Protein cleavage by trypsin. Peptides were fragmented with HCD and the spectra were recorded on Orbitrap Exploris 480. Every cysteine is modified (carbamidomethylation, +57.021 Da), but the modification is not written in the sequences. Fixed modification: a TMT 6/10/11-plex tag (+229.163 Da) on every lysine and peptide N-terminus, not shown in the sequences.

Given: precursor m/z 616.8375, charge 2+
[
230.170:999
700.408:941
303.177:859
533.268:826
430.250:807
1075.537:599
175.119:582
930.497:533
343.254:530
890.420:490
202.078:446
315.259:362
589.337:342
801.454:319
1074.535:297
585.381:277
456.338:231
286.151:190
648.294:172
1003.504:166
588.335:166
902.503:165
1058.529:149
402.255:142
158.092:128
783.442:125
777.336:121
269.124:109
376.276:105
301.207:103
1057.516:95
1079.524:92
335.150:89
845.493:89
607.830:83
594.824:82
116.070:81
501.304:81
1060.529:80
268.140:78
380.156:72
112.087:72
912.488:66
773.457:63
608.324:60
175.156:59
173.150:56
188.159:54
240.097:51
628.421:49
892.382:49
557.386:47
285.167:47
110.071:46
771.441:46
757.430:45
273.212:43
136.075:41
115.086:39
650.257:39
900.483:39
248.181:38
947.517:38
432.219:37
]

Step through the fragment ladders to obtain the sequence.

Precursor (2+) at m/z 616.8375: neutral mass 1231.660 Da.

y series, reading in from the C-terminus, initial value water plus a proton (19.018):
y1 175.119: +156.101 = R
y2 303.177: +128.058 = Q
y3 432.219: +129.042 = E
y4 533.268: +101.049 = T
y5 648.294: +115.026 = D
y6 777.336: +129.042 = E
y7 890.420: +113.084 = L/I
Gap from the last y ion to MH+: 342.25 = L/I with the terminal +229.16

Stepping through the b ions from the N-terminus, beginning from a proton (1.007):
b1 343.254: +342.247 = L/I with the terminal +229.16
b2 456.338: +113.084 = L/I
b3 585.381: +129.043 = E
b4 700.408: +115.027 = D
b5 801.454: +101.046 = T
b6 930.497: +129.043 = E
From the last b ion to the whole peptide (MH+, less water): 284.16 = a gap that may be Q + R (this step gives no order)

The spectrum is assigned to ILEDTEQR, calculated mass 1231.661 Da. The masses do not tell L from I, so that choice is not read from the ladders.

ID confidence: very high, 99%
What each peak is: [(112.09, "imm(R-NH3)"), (158.09, "y1-NH3+"), (175.12, "y1+"), (230.17, "intact tag"), (285.17, "y2-H2O+"), (286.15, "y2-NH3+"), (303.18, "y2+"), (315.26, "a1+"), (343.25, "b1+"), (432.22, "y3+"), (456.34, "b2+"), (533.27, "y4+"), (557.39, "a3+"), (585.38, "b3+"), (607.83, "prec-H2O++"), (608.32, "prec-NH3++"), (648.29, "y5+"), (700.41, "b4+"), (773.46, "a5+"), (777.34, "y6+"), (783.44, "b5-H2O+"), (801.45, "b5+"), (890.42, "y7+"), (902.50, "a6+"), (912.49, "b6-H2O+"), (930.50, "b6+")]
Apparently also in the isolation window: LLEGEECR/2 at m/z 617.82, with y2+ 335.15, y5+ 650.26, b5+ 771.44, y7+ 892.38, b6+ 900.48